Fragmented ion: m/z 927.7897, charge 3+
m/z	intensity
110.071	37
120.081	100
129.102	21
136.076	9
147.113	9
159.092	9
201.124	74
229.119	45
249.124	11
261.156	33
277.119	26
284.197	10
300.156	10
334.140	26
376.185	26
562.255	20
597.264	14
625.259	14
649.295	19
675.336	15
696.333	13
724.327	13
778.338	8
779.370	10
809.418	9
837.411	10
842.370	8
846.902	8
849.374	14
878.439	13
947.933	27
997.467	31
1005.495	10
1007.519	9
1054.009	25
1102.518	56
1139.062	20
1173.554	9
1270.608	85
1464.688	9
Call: DLFEGLLVSDLDGHPAPGVAESWDNK (confidence 0.99)
PTMs: none; Precursor mass error: +6.4 ppm; Cleavages seen: 17 of 25; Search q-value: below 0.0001; Precursor neutral mass: 2780.347 Da
Identified fragments: 110.071 (immonium H), 120.081 (immonium F), 129.102 (y1-H2O+), 147.113 (y1+), 159.092 (immonium W), 201.124 (a2+), 229.119 (b2+), 249.124 (int FE-CO), 261.156 (y2+), 277.119 (int FE), 284.197 (int GLL), 300.156 (int EGL), 334.140 (int FEG), 376.185 (b3+), 562.255 (b5+), 649.295 (y5+), 675.336 (b6+), 778.338 (y6+), 846.902 (y16++), 849.374 (y7+), 947.933 (y18++), 997.467 (y19++), 1054.009 (y20++), 1102.518 (y10+), 1139.062 (y22++), 1173.554 (y11+), 1270.608 (y12+), 1464.688 (y14+)

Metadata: Enzyme used for proteolysis: trypsin. Ions fragmented via HCD.